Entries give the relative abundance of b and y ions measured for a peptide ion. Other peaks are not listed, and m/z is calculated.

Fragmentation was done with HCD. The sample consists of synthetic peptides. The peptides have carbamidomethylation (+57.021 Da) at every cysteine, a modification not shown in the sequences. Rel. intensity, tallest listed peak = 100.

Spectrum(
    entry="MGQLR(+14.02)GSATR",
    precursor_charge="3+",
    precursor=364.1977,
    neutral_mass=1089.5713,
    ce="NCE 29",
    msms={175.119: (8, "y1"), 189.069: (1, "b2"), 331.191: (2, "y6(2+)"), 347.204: (1, "y3"), 387.733: (7, "y7(2+)"), 434.236: (1, "y4"), 451.762: (12, "y8(2+)"), 480.273: (100, "y9(2+)"), 491.257: (8, "y5")}
)

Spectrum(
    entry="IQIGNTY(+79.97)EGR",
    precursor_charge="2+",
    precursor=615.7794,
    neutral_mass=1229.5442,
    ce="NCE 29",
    msms={175.119: (2, "y1"), 232.140: (4, "y2"), 242.150: (75, "b2"), 355.234: (7, "b3"), 361.183: (2, "y3"), 410.155: (1, "y6(2+)"), 412.255: (2, "b4"), 495.208: (9, "y8(2+)"), 559.237: (6, "y9(2+)"), 604.213: (7, "y4"), 705.260: (9, "y5"), 819.303: (11, "y6"), 876.325: (69, "y7"), 989.409: (100, "y8")}
)

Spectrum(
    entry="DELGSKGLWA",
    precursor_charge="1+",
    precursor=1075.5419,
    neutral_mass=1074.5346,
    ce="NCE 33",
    msms={245.077: (65, "b2"), 276.134: (9, "y2"), 358.161: (28, "b3"), 415.182: (37, "b4"), 502.214: (25, "b5"), 574.335: (42, "y5"), 630.309: (15, "b6"), 661.367: (11, "y6"), 687.331: (100, "b7"), 718.388: (16, "y7"), 800.415: (64, "b8"), 831.472: (11, "y8"), 960.515: (4, "y9"), 986.494: (13, "b9")}
)

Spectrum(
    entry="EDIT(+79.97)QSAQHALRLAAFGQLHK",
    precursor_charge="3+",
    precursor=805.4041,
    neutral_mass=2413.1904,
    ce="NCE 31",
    msms={147.113: (13, "y1"), 245.077: (30, "b2"), 284.172: (19, "y2"), 358.161: (12, "b3"), 570.835: (10, "y10(2+)"), 627.378: (15, "y11(2+)"), 662.896: (20, "y12(2+)"), 729.404: (7, "y6"), 731.425: (24, "y13(2+)"), 795.455: (16, "y14(2+)"), 800.441: (20, "y7"), 830.973: (33, "y15(2+)"), 871.478: (13, "y8"), 874.489: (100, "y16(2+)"), 938.519: (36, "y17(2+)")}
)

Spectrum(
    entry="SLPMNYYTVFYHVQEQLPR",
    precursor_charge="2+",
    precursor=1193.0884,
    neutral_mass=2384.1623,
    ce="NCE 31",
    msms={175.119: (3, "y1"), 201.123: (6, "b2"), 272.172: (23, "y2"), 298.176: (11, "b3"), 385.256: (10, "y3"), 429.217: (2, "b4"), 513.314: (21, "y4"), 543.260: (3, "b5"), 642.357: (13, "y5"), 658.841: (2, "y10(2+)"), 706.323: (8, "b6"), 708.375: (5, "y11(2+)"), 758.899: (5, "y12(2+)"), 770.416: (34, "y6"), 840.431: (8, "y13(2+)"), 869.484: (32, "y7"), 921.962: (7, "y14(2+)"), 978.984: (17, "y15(2+)"), 1006.543: (70, "y8"), 1044.504: (5, "y16(2+)"), 1093.030: (94, "y17(2+)"), 1169.606: (63, "y9"), 1316.675: (100, "y10"), 1415.743: (40, "y11"), 1516.791: (59, "y12"), 1679.854: (44, "y13"), 1842.917: (13, "y14"), 1956.960: (6, "y15")}
)

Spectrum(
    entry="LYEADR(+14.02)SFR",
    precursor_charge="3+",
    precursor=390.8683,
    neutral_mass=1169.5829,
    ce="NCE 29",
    msms={175.119: (8, "y1"), 277.155: (2, "b2"), 290.172: (21, "y4(2+)"), 322.187: (1, "y2"), 347.685: (2, "y5(2+)"), 383.204: (20, "y6(2+)"), 409.219: (5, "y3"), 447.725: (71, "y7(2+)"), 529.257: (100, "y8(2+)")}
)

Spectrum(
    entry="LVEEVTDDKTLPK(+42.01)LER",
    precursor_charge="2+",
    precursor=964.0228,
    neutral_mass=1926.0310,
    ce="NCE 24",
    msms={175.119: (13, "y1"), 471.245: (54, "b4"), 570.313: (44, "b5"), 587.351: (10, "y4"), 679.370: (10, "y11(2+)"), 684.404: (100, "y5"), 728.904: (12, "y12(2+)"), 786.388: (16, "b7"), 793.425: (17, "y13(2+)"), 797.488: (15, "y6"), 857.947: (31, "y14(2+)"), 898.536: (50, "y7"), 901.415: (12, "b8"), 1026.631: (40, "y8"), 1130.558: (13, "b10"), 1141.658: (36, "y9"), 1243.642: (39, "b11"), 1256.684: (33, "y10"), 1357.732: (73, "y11")}
)

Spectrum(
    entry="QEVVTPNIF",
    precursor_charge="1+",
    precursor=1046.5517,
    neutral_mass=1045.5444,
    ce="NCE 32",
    msms={166.086: (3, "y1"), 258.108: (75, "b2"), 279.170: (10, "y2"), 357.177: (82, "b3"), 393.213: (11, "y3"), 456.245: (21, "b4"), 490.266: (100, "y4"), 557.293: (14, "b5"), 591.314: (32, "y5")}
)

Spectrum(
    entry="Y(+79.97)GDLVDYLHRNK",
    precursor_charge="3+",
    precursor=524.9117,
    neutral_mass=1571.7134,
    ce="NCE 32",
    msms={147.113: (8, "y1"), 261.156: (7, "y2"), 277.662: (7, "y4(2+)"), 301.058: (69, "b2"), 334.204: (9, "y5(2+)"), 415.735: (31, "y6(2+)"), 416.085: (28, "b3"), 417.257: (20, "y3"), 473.249: (66, "y7(2+)"), 522.783: (74, "y8(2+)"), 529.169: (5, "b4"), 554.316: (51, "y4"), 579.325: (59, "y9(2+)"), 636.838: (59, "y10(2+)"), 665.349: (100, "y11(2+)"), 667.400: (25, "y5"), 830.463: (19, "y6"), 945.490: (43, "y7"), 1044.558: (7, "y8")}
)

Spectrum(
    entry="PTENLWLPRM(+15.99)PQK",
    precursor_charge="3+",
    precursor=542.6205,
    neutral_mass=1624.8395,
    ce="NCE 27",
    msms={199.108: (14, "b2"), 536.292: (29, "y8(2+)"), 555.277: (14, "b5"), 649.856: (29, "y10(2+)"), 714.377: (71, "y11(2+)"), 764.901: (100, "y12(2+)"), 772.413: (43, "y6")}
)

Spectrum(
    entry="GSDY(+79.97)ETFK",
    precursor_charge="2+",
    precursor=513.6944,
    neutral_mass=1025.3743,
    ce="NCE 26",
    msms={145.061: (32, "b2"), 147.113: (20, "y1"), 260.088: (4, "b3"), 294.181: (16, "y2"), 395.229: (16, "y3"), 441.668: (25, "y6(2+)"), 485.184: (61, "y7(2+)"), 503.117: (5, "b4"), 524.271: (16, "y4"), 632.160: (2, "b5"), 733.208: (2, "b6"), 767.301: (44, "y5"), 880.276: (1, "b7"), 882.328: (100, "y6")}
)

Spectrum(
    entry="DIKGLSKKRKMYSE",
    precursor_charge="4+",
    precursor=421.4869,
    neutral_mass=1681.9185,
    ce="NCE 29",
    msms={148.060: (94, "y1"), 229.118: (14, "b2"), 235.092: (13, "y2"), 386.210: (7, "y9(3+)"), 414.235: (9, "b4"), 423.904: (3, "y10(3+)"), 442.911: (12, "y11(3+)"), 471.247: (7, "y7(2+)"), 483.618: (21, "b12(3+)"), 485.610: (73, "y12(3+)"), 512.629: (100, "b13(3+)"), 523.304: (12, "y13(3+)"), 527.319: (10, "b5"), 535.295: (6, "y8(2+)"), 578.811: (20, "y9(2+)"), 663.864: (23, "y11(2+)")}
)

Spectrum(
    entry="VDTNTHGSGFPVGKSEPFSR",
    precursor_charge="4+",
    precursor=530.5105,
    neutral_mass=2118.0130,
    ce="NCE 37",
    msms={175.119: (31, "y1"), 215.103: (22, "b2"), 253.640: (7, "y4(2+)"), 262.151: (4, "y2"), 368.533: (8, "y10(3+)"), 425.725: (11, "y7(2+)"), 454.235: (16, "y8(2+)"), 503.769: (7, "y9(2+)"), 506.272: (85, "y4"), 531.241: (7, "b5"), 552.296: (47, "y10(2+)"), 563.950: (4, "y16(3+)"), 601.964: (3, "y17(3+)"), 625.830: (3, "y11(2+)"), 635.315: (18, "y5"), 635.646: (5, "y18(3+)"), 673.989: (10, "y19(3+)"), 697.857: (7, "y13(2+)"), 722.347: (85, "y6"), 726.367: (25, "y14(2+)"), 794.897: (18, "y15(2+)"), 845.421: (3, "y16(2+)"), 850.442: (13, "y7"), 869.375: (4, "b9"), 907.463: (100, "y8"), 1006.532: (16, "y9"), 1016.443: (5, "b10"), 1103.584: (23, "y10"), 1113.496: (4, "b11")}
)

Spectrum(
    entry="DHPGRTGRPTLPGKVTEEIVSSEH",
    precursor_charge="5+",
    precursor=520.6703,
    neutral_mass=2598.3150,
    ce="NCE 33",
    msms={156.077: (100, "y1"), 253.093: (74, "b2"), 279.630: (6, "y5(2+)"), 285.119: (10, "y2"), 336.172: (1, "y6(2+)"), 372.151: (13, "y3"), 396.879: (2, "b11(3+)"), 448.237: (4, "b13(3+)"), 459.183: (46, "y4"), 490.936: (3, "b14(3+)"), 523.958: (2, "b15(3+)"), 557.641: (2, "b16(3+)"), 558.252: (28, "y5"), 594.815: (5, "b11(2+)"), 600.655: (2, "b17(3+)"), 643.342: (2, "b12(2+)"), 643.669: (8, "b18(3+)"), 671.336: (6, "y6"), 671.852: (4, "b13(2+)"), 681.364: (5, "b19(3+)"), 735.900: (3, "b14(2+)"), 785.434: (1, "b15(2+)"), 800.378: (3, "y7"), 929.421: (1, "y8"), 965.000: (1, "b18(2+)")}
)